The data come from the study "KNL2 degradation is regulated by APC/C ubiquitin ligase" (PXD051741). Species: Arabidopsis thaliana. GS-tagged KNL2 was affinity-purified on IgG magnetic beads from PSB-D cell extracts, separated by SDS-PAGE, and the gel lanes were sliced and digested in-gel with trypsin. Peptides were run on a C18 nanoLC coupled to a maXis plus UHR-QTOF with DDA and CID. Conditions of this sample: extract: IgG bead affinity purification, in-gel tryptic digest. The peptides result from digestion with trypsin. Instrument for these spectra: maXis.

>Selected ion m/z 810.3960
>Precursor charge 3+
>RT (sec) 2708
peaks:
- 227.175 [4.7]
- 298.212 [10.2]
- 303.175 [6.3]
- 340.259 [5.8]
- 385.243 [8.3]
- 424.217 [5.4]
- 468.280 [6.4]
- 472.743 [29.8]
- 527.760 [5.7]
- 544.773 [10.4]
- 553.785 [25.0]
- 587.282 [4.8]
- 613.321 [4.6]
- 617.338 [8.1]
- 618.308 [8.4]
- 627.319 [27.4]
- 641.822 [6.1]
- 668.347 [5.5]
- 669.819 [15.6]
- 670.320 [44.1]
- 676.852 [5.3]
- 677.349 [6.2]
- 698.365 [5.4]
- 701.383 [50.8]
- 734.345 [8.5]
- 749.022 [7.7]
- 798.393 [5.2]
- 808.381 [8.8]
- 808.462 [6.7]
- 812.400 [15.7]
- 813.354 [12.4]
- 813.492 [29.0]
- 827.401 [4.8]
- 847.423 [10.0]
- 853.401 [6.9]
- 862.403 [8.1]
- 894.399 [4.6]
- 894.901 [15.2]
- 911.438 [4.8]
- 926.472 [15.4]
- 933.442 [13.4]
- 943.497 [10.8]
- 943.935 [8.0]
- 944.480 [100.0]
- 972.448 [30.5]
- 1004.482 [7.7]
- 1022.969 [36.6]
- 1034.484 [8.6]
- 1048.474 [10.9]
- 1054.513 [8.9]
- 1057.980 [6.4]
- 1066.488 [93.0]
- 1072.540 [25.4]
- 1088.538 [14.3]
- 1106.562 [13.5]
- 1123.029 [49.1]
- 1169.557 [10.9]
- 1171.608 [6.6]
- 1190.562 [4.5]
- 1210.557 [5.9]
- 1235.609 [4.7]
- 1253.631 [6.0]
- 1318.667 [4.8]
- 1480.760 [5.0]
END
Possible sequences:
- AIISTGVGQHQM[Oxidation]WAAQFYNYK - 0.99
Modified residues: oxidation on M12
Elemental formula: C111H161N29O31S
Precursor mass error: +1.1 ppm
Matched intensity: 34%
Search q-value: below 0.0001
Observed mass: 2428.166 Da
Order not shown by the fragments: A1-I2, G8-M12, N19-K21
Fragment matches:
- b3, 298.212
- b4, 385.243
- y3, 424.217
- b5-H2O, 468.280
- y4, 587.282
- y5, 734.345
- y19^3+, 749.022
- y6, 862.403
- y14^2+, 894.399
- y7, 933.442
- y15^2+, 943.935
- y16^2+, 972.448
- y8, 1004.482
- y17^2+, 1022.969
- y18-CH4SO^2+, 1034.484
- y18-NH3^2+, 1057.980
- y18^2+, 1066.488
- y19^2+, 1123.029
- y9, 1190.562